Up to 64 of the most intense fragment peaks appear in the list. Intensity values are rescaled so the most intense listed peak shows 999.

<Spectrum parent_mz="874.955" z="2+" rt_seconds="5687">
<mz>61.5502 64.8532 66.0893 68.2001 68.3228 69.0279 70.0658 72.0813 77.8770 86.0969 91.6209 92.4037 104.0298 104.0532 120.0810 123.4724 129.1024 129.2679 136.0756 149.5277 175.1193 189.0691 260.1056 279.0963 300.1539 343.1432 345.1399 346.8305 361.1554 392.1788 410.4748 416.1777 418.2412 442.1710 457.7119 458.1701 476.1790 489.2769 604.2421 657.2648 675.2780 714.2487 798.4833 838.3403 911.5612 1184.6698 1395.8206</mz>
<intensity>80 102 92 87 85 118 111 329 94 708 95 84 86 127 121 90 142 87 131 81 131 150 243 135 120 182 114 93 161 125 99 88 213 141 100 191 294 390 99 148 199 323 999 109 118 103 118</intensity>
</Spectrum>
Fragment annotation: 175.1193 (y1 +R); 418.2412 (y4 +SGV); 489.2769 (y5 +A); 798.4833 (y8 +PIV); 911.5612 (y9 +L); 189.0691 (b2 +MG); 260.1056 (b3 +A); 361.1554 (b4 +T); 476.1790 (b5 +D); 604.2421 (b6 +Q); 675.2780 (b7 +A); 838.3403 (b8 +Y); 343.1432 (b4-H2O); 458.1701 (b5-H2O); 657.2648 (b7-H2O); 345.1399 (internal TDQ); 416.1777 (internal ATDQ); 70.0658 (imm P); 72.0813 (imm V); 86.0969 (imm L/I); 104.0532 (imm M); 136.0756 (imm Y)
Best candidate: MGATDQAYLPIVASGVR
Conf.: very high, 99%
PTMs: none; Formula: C76H125N21O24S; Theoretical neutral mass: 1747.8927 Da; Share of listed intensity explained: 65%; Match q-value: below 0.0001; From protein: Xaa-Pro dipeptidase (CNAG_02327, J9VQ25); Organism: Cryptococcus neoformans; Precursor neutral mass: 1747.895 Da; Order taken from the database: M1-G2, P10-V12, S14-V16

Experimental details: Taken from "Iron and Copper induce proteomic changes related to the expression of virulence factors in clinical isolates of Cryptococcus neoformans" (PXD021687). This one is from Cryptococcus neoformans VNI. Recorded for this sample: strain: clinical isolate 2807 (VNI); material: cytoplasmic protein extract of yeast cells; medium: minimal medium. The protein sample was treated with trypsin for digestion. MS instrument: Q Exactive HF.